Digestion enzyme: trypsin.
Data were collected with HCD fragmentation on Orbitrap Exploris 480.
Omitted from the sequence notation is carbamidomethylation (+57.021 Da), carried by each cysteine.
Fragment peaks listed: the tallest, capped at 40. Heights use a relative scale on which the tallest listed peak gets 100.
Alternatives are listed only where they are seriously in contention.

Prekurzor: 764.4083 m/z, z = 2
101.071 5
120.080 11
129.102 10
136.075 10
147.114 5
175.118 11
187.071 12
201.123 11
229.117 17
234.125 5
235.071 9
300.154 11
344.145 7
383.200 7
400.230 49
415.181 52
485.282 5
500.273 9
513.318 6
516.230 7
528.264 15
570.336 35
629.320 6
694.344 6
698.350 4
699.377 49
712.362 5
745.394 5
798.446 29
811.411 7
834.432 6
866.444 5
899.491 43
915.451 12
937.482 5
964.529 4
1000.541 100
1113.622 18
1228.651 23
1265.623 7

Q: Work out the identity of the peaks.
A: 175.118 (y1 +R), 400.230 (y3 +PQ), 513.318 (y4 +L), 570.336 (y5 +G), 699.377 (y6 +E), 798.446 (y7 +V), 899.491 (y8 +T), 1000.541 (y9 +T), 1113.622 (y10 +I), 1228.651 (y11 +D), 187.071 (b2 +AD), 300.154 (b3 +I), 415.181 (b4 +D), 528.264 (b5 +I), 629.320 (b6 +T), 383.200 (y3-NH3), 811.411 (b8-H2O), 500.273 (a5), 201.123 (internal TV), 229.117 (internal DI), 344.145 (internal DID), 101.071 (immonium Q)

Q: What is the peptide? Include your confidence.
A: ADIDITTVEGLPQR (good, 95%)

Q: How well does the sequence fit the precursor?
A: Using the theoretical m/z of 764.4043, one obtains an error of +5.2 ppm.